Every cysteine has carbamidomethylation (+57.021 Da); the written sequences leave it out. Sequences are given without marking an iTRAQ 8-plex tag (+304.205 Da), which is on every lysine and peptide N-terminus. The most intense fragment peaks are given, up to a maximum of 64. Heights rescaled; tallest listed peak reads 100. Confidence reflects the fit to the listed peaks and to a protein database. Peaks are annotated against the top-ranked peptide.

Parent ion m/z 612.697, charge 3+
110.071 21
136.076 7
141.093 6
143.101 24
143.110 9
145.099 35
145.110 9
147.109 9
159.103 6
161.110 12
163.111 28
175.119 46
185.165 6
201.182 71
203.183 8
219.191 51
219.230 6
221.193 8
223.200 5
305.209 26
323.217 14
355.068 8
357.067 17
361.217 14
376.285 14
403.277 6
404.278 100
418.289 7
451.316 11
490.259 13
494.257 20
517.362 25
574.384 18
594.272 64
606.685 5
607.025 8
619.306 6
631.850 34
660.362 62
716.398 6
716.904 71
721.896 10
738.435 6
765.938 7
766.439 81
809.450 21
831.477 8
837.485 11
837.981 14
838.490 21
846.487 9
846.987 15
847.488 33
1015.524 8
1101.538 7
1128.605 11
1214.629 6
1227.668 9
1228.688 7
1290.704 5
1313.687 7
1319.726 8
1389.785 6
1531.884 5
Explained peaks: b1 (404.278) | y11++ (716.904) | y10++ (660.362) | y1 (175.119) | y9++ (631.850) | whole tag (305.209) | b2 (517.362) | b3 (574.384) | a1 (376.285) | y3 (361.217) | y4 (490.259) | y10 (1319.726) | p-NH3+++ (607.025) | b11++ (831.477) | y5 (619.306) | b9++ (738.435)
Putative IDs:
#1 VIGPGGKEESVR: 99%
From protein: Putative filamin-A isoform X3 (C7M84_021887, A0A423U897)
Protein's organism: Penaeus vannamei
Stretches of unproven order: P4-K7, S10-V11

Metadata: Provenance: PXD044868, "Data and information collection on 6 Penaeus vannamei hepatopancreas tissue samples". organism=Penaeus vannamei. The sample: material: hepatopancreas; treatment: white spot syndrome virus infection; time: 12 h post infection. The digesting enzyme was trypsin. Analysis was carried out on Q Exactive HF.